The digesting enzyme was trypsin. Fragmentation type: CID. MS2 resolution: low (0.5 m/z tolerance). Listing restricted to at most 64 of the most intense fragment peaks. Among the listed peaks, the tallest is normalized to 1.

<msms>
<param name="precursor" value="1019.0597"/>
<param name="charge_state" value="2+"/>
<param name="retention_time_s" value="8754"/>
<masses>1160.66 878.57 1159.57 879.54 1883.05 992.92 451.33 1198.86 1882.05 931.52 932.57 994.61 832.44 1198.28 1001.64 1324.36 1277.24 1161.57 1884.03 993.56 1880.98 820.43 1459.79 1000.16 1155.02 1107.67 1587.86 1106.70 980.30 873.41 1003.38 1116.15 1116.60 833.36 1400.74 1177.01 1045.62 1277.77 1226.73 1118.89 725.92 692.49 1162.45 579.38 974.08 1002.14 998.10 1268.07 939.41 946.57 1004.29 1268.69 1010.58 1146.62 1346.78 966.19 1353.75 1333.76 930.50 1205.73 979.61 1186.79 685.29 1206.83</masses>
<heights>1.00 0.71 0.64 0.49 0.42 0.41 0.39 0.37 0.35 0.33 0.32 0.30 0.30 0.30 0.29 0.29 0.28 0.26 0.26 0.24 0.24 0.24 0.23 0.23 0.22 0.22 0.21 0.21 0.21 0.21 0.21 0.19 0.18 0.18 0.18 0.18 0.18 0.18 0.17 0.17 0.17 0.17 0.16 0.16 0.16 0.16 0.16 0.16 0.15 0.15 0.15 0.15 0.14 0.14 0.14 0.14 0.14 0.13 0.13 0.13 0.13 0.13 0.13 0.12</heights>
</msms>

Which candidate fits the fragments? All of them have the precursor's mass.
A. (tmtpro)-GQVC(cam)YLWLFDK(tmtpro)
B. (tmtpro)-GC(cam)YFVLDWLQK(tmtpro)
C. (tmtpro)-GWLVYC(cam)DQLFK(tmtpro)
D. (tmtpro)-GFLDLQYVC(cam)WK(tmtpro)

The answer is B.

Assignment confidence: confident
Fragment matches: {"878.57": "y4+", "1159.57": "b7+", "879.54": "y4+ iso1", "451.33": "y1+", "931.52": "b5+", "832.44": "b4+", "993.56": "y5+", "1106.70": "y6+", "833.36": "b4+ iso1", "692.49": "y3+", "579.38": "y2+", "1205.73": "y7+", "685.29": "b3+", "1206.83": "y7+ iso1"}